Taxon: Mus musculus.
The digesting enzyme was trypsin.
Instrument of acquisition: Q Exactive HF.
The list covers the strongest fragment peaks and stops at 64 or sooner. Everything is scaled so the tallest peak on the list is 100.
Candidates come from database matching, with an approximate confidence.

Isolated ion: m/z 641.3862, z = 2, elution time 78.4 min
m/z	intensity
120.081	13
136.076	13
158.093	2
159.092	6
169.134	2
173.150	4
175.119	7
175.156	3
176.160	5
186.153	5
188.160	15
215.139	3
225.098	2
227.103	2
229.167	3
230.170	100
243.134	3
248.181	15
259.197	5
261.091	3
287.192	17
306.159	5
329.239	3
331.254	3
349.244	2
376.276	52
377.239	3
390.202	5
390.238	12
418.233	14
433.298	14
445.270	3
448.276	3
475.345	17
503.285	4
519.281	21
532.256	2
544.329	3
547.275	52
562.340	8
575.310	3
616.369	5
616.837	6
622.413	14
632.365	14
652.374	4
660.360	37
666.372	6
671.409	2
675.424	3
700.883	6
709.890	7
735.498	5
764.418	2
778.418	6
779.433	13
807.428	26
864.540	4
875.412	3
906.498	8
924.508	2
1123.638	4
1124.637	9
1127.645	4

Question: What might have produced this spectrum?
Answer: [TMT6plex]-GMELFVK[TMT6plex]
Confidence in the match: near certain

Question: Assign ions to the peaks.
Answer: imm. F (120.081), internal-EL-CO (215.139), intact tag (230.170), internal-EL (243.134), a1 (259.197), internal-ME (261.091), b1 (287.192), y1 (376.276), internal-ELF (390.202), a2 (390.238), b2 (418.233), y2 (475.345), a3 (519.281), b3 (547.275), y3 (622.413), a4 (632.365), b4 (660.360), y4 (735.498), a5 (779.433), b5 (807.428), y5 (864.540), b6 (906.498)

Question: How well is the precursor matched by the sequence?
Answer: Using the theoretical m/z of 641.3857, one obtains an error of +0.8 ppm.

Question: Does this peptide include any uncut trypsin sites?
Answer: None present.

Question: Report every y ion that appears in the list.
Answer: y1, y2, y3, y4 and y5.

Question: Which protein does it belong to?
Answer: Aminoacylase-1 (Acy1, Q99JW2), residues 154 to 160.